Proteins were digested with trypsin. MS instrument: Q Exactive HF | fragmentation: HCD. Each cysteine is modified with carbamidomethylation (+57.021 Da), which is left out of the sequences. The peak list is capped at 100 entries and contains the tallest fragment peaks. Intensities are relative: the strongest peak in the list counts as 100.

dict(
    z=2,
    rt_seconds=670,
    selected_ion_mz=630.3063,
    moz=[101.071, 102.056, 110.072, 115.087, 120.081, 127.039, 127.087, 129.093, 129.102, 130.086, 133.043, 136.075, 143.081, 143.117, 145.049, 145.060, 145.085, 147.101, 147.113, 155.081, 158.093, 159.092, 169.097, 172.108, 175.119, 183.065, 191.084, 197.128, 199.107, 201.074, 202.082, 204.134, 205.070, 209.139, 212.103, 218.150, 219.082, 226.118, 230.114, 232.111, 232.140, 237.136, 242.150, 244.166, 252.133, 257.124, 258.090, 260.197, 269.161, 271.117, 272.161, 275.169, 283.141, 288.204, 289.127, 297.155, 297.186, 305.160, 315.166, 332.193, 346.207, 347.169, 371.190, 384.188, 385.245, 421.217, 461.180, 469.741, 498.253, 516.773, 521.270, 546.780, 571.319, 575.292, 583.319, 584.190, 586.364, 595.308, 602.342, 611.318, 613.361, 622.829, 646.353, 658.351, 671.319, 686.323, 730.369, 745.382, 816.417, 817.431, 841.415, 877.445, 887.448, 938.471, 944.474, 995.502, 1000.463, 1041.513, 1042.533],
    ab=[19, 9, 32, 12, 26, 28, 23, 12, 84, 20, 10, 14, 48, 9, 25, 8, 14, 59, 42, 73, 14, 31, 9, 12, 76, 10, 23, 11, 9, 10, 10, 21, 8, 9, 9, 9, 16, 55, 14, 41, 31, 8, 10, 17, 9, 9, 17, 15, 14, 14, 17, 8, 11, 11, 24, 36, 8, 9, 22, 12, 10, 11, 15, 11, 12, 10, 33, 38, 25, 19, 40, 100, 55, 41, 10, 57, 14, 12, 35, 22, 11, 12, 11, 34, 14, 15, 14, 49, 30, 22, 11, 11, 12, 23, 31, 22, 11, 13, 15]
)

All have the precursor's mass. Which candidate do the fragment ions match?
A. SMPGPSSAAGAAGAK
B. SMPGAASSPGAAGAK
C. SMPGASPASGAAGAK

The answer is SMPGAASSPGAAGAK, option B. b and y ion matches: 9 for A, 13 for B and 10 for C.

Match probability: 99%
Fragment matches:
- y1-H2O, 129.102
- y1-NH3, 130.086
- y1, 147.113
- a2, 191.084
- y2, 218.150
- b2, 219.082
- y3, 275.169
- y4, 346.207
- y13 2+, 521.270
- y7, 571.319
- y8, 658.351
- y9, 745.382
- y10, 816.417
- y11, 887.448
- y12, 944.474
- y13, 1041.513